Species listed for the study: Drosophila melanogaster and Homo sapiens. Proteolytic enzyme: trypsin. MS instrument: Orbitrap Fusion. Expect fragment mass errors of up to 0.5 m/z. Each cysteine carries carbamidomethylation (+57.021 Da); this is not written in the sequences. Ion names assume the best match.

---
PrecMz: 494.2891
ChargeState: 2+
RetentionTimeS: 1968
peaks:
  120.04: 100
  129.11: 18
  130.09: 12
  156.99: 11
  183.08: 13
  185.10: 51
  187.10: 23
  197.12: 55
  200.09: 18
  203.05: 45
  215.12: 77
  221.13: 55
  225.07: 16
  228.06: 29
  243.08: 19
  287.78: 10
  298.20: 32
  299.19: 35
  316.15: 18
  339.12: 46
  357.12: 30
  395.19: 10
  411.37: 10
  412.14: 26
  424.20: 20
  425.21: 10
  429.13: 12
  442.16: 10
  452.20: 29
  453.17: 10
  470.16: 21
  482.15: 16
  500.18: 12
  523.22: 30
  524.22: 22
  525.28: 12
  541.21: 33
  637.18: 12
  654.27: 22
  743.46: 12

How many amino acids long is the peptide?
9 residues long.

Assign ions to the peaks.
y1 at 120.04 | y2-H2O at 203.05 | a2 at 215.12 | y2 at 221.13 | b2-H2O at 225.07 | b2 at 243.08 | y3-H2O at 316.15 | b3-H2O at 339.12 | b3 at 357.12 | b4-H2O at 452.20 | b4 at 470.16 | b5-H2O at 523.22 | b5 at 541.21 | b6 at 654.27

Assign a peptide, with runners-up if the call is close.
EINIALLTT
Certainty: secure
Alternative assignments: none

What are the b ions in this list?
b2, b3, b4, b5 and b6.

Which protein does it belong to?
Without children, isoform B (woc, A8JRE3, Drosophila melanogaster), residues 1695 to 1703; it is shared, with other genes numbering 1.